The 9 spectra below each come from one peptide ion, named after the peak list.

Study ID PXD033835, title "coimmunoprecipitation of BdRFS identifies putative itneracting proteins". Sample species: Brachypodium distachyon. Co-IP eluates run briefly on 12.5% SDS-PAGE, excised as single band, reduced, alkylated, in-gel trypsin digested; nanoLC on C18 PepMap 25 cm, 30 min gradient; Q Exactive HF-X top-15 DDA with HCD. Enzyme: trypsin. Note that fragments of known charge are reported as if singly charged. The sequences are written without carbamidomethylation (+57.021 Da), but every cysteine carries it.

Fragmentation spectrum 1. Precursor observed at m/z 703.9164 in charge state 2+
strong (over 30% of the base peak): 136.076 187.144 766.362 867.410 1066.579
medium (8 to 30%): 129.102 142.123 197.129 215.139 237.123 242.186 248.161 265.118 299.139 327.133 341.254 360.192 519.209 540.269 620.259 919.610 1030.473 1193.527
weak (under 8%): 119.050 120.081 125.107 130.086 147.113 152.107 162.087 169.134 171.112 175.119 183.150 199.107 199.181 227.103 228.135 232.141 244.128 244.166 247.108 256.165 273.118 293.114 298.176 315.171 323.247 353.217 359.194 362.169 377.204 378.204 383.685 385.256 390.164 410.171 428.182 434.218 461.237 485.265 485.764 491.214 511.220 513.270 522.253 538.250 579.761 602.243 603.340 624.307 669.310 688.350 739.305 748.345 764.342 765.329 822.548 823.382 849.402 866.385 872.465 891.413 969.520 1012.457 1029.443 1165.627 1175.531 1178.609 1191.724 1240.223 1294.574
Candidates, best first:
1. LKVPPALHQFTR (0.90)
Modified residues: none; Chemical formula: C66H107N19O15; Monoisotopic mass: 1405.8194 Da; Protein: 60S ribosomal protein L7a (LOC100845456, I1J2V0); Species: Brachypodium distachyon; Stretches of unproven order: L1-K2, A6-L7, H8-T11
Ions assigned:
175.119,y1
688.350,y5
872.465,y7
969.520,y8
485.265,y8^2
1066.579,y9
1165.627,y10
242.186,b2
341.254,b3
323.247,b3-18
120.081,imm. F

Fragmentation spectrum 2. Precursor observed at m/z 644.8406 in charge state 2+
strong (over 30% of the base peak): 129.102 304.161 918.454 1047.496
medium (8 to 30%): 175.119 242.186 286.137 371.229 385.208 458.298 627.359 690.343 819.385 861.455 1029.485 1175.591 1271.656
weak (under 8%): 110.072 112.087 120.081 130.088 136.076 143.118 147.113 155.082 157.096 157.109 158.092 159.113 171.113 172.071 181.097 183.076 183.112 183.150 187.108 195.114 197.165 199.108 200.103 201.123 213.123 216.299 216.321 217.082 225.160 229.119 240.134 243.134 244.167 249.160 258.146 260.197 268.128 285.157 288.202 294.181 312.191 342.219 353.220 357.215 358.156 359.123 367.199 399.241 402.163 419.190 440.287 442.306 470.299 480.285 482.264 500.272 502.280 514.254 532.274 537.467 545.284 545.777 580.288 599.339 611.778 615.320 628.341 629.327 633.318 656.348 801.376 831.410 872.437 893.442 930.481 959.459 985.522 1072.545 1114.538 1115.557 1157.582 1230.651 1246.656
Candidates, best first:
1. LKEVEGTIDER (0.99)
Modified residues: none; Chemical formula: C54H93N15O21; Monoisotopic mass: 1287.6670 Da; Stretches of unproven order: none
Ions assigned:
175.119,y1
304.161,y2
419.190,y3
532.274,y4
633.318,y5
690.343,y6
819.385,y7
918.454,y8
1047.496,y9
1175.591,y10
242.186,b2
371.229,b3
470.299,b4
599.339,b5
985.522,b9
157.109,y1-18
158.092,y1-17
402.163,y3-17
801.376,y7-18
1029.485,y9-18
1157.582,y10-18
225.160,b2-17
353.220,b3-18
442.306,a4
201.123,int. EV-28
229.119,int. EV
240.134,int. KE-18
258.146,int. KE
357.215,int. KEV
112.087,imm. R-17

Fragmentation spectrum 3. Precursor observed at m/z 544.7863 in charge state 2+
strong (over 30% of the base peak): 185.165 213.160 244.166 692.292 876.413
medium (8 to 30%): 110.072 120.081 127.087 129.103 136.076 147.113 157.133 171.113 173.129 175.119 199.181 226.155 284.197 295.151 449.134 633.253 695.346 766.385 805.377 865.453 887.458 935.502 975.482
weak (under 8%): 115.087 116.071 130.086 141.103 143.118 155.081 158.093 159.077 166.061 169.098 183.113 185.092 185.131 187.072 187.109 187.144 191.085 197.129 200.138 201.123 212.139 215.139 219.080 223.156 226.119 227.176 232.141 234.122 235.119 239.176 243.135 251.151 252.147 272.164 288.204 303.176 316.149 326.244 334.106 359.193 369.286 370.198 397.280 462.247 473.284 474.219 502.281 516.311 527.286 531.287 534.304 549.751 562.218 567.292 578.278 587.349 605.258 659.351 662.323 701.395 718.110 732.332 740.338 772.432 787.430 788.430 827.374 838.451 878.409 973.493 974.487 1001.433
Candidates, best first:
1. IVAISMDDPK (0.99)
Modified residues: none; Chemical formula: C47H81N11O16S; Monoisotopic mass: 1087.5583 Da; Protein: inorganic diphosphatase (LOC100829807, I1IET3); Species: Brachypodium distachyon; Stretches of unproven order: none
Ions assigned:
147.113,y1
244.166,y2
359.193,y3
474.219,y4
605.258,y5
692.292,y6
805.377,y7
876.413,y8
975.482,y9
213.160,b2
284.197,b3
397.280,b4
129.103,y1-18
130.086,y1-17
226.155,y2-18
185.165,a2
369.286,a4
143.118,int. VA-28
157.133,int. AI-28
171.113,int. VA
173.129,int. IS-28
183.113,int. IS-18
185.131,int. AI
191.085,int. SM-28
201.123,int. IS
219.080,int. SM
334.106,int. SMD
449.134,int. SMDD

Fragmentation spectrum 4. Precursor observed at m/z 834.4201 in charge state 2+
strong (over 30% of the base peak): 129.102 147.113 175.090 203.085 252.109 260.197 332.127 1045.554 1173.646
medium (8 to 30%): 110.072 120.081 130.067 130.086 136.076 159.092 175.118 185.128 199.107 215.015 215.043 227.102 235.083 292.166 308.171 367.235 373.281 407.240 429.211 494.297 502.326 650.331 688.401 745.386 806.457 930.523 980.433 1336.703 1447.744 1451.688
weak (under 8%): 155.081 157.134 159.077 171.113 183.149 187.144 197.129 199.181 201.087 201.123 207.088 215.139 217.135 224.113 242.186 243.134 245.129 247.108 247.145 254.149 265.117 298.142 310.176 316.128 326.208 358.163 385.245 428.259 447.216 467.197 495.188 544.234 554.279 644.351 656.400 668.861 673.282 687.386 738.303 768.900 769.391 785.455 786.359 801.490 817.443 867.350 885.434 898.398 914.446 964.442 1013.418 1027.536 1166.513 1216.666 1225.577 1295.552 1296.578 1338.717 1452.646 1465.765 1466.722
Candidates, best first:
1. MAEYKDELWELLK (0.99)
Modified residues: none; Chemical formula: C77H118N16O23S; Monoisotopic mass: 1666.8276 Da; Protein: Ferredoxin--NADP reductase, chloroplastic (LOC100844703, I1H1Z5); Species: Brachypodium distachyon; Stretches of unproven order: none
Ions assigned:
147.113,y1
260.197,y2
373.281,y3
502.326,y4
688.401,y5
801.490,y6
930.523,y7
1045.554,y8
1173.646,y9
1336.703,y10
668.861,y10^2
1465.765,y11
768.900,y12^2
203.085,b2
332.127,b3
495.188,b4
738.303,b6
867.350,b7
980.433,b8
1166.513,b9
1295.552,b10
129.102,y1-18
130.086,y1-17
242.186,y2-18
1027.536,y8-18
1447.744,y11-18
175.090,a2
467.197,a4
201.087,int. AE
215.139,int. EL-28
243.134,int. EL
292.166,int. YK
316.128,int. WE
358.163,int. DEL
429.211,int. ELW
136.076,imm. Y
159.092,imm. W

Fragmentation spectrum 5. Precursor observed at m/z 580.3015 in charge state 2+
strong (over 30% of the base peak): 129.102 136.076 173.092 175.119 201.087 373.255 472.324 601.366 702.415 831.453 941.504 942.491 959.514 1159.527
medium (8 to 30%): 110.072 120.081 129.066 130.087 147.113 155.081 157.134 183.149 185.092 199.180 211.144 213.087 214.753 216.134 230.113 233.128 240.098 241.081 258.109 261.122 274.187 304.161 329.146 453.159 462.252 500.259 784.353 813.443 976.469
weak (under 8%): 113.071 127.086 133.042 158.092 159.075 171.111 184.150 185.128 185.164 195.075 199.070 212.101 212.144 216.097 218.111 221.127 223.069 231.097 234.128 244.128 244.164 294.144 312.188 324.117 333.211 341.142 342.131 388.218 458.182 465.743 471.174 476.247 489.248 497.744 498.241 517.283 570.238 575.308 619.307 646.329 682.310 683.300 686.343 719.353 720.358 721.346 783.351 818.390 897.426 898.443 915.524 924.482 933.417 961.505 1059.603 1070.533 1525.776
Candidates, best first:
1. AEQETEVVVR (0.99)
Modified residues: none; Chemical formula: C48H82N14O19; Monoisotopic mass: 1158.5881 Da; Protein: Peptide N-acetyl-beta-D-glucosaminyl asparaginase amidase A N-terminal domain-containing protein (LOC100827064, I1HJQ7); Species: Brachypodium distachyon; Stretches of unproven order: A1-E2
Ions assigned:
175.119,y1
274.187,y2
373.255,y3
472.324,y4
601.366,y5
702.415,y6
831.453,y7
959.514,y8
201.087,b2
329.146,b3
158.092,y1-17
813.443,y7-18
941.504,y8-18
942.491,y8-17
173.092,a2
213.087,int. ET-18
230.113,int. EQ-28
231.097,int. ET
240.098,int. EQ-18
258.109,int. EQ

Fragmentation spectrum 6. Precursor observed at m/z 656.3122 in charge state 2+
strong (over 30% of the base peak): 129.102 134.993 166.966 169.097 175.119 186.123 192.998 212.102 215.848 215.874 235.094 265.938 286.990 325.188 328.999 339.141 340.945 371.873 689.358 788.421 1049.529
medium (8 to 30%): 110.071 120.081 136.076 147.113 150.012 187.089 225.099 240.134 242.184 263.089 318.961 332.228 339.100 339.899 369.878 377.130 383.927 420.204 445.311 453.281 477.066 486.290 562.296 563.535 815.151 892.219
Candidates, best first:
1. MMNFVSAGVEAR (0.90)
Modified residues: none; Chemical formula: C55H90N16O17S2; Monoisotopic mass: 1310.6111 Da; Protein: Pre-mRNA-splicing factor SYF1 (LOC100840289, I1GRS4); Species: Brachypodium distachyon; Stretches of unproven order: S6-A11
Ions assigned:
175.119,y1
689.358,y7
788.421,y8
1049.529,y10
263.089,b2
377.130,b3
235.094,a2
120.081,imm. F

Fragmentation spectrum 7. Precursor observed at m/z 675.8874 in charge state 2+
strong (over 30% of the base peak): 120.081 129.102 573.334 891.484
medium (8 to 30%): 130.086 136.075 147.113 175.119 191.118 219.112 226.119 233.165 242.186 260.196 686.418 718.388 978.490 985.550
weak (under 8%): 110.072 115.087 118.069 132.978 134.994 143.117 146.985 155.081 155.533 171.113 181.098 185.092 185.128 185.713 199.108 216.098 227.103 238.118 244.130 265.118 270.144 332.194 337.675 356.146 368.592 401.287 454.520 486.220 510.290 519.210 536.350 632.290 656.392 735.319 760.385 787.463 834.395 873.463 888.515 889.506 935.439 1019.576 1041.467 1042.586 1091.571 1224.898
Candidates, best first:
1. FALKPEEYILK (0.99)
Modified residues: none; Chemical formula: C66H103N13O17; Monoisotopic mass: 1349.7595 Da; Protein: Peptidase A1 domain-containing protein (BRADI_2g16160v3, A0A0Q3K257); Species: Brachypodium distachyon; Stretches of unproven order: F1-A2, P5-Y8
Ions assigned:
147.113,y1
260.196,y2
891.484,y7
1019.576,y8
510.290,y8^2
219.112,b2
332.194,b3
978.490,b8
1091.571,b9
129.102,y1-18
130.086,y1-17
242.186,y2-18
873.463,y7-18
191.118,a2
356.146,int. PEE
519.210,int. PEEY
632.290,int. PEEYI
120.081,imm. F
136.075,imm. Y

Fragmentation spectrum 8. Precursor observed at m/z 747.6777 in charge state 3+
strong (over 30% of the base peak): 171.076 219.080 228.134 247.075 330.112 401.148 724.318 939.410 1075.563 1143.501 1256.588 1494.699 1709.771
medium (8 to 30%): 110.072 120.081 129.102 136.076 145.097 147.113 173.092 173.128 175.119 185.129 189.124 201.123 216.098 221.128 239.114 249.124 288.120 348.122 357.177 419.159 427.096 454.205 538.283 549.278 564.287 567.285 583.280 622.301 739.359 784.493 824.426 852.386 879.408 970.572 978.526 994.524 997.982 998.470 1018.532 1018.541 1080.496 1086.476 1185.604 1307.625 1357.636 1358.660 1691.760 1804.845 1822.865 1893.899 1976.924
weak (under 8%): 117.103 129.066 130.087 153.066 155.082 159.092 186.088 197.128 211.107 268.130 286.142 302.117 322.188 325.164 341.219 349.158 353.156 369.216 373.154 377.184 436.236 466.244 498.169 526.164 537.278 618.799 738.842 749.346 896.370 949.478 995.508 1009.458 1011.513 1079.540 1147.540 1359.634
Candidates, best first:
1. DMTALSGAHTIGFSQCQNFR (0.99)
Modified residues: only the fixed ones; Chemical formula: C94H145N29O31S2; Monoisotopic mass: 2240.0103 Da; Protein: Peroxidase (LOC100843065, I1HZ52); Species: Brachypodium distachyon; Stretches of unproven order: D1-M2, S6-A8
Ions assigned:
175.119,y1
322.188,y2
436.236,y3
564.287,y4
724.318,y5
852.386,y6
939.410,y7
1086.476,y8
1143.501,y9
1256.588,y10
1357.636,y11
1494.699,y12
1709.771,y15
1822.865,y16
1893.899,y17
997.982,y18^2
247.075,b2
348.122,b3
419.159,b4
738.842,y12-18^2
1691.760,y15-18
1804.845,y16-18
1976.924,y18-18
330.112,b3-18
401.148,b4-18
219.080,a2
129.066,int. GA
145.097,int. TA-28
155.082,int. TA-18
173.092,int. TA
173.128,int. LS-28
185.129,int. AL
201.123,int. LS
216.098,int. SQ
239.114,int. HT
353.156,int. SGAH
110.072,imm. H
120.081,imm. F

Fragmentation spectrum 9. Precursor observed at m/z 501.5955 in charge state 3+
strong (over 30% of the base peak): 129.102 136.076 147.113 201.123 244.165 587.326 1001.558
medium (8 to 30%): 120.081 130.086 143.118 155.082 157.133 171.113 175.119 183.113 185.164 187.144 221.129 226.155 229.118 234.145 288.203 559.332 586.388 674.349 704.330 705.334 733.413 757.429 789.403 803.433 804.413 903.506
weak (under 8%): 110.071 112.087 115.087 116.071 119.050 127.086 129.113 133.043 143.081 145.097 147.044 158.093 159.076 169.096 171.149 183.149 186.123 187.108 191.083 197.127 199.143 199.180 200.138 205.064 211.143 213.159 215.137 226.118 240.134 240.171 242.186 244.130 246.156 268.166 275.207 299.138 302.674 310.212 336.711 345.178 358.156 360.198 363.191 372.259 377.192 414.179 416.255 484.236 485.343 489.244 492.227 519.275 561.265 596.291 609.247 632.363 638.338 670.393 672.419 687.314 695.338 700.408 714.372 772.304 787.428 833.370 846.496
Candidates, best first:
1. LDLNDKVNVEESK (0.90)
Modified residues: none; Chemical formula: C63H107N17O25; Monoisotopic mass: 1501.7624 Da; Protein: Co-chaperone protein p23 (LOC100829416, I1I374); Species: Brachypodium distachyon; Stretches of unproven order: L3-K6, N8-V9
Ions assigned:
147.113,y1
234.145,y2
363.191,y3
492.227,y4
705.334,y6
804.413,y7
695.338,y12^2
229.118,b2
129.102,y1-18
130.086,y1-17
345.178,y3-18
201.123,a2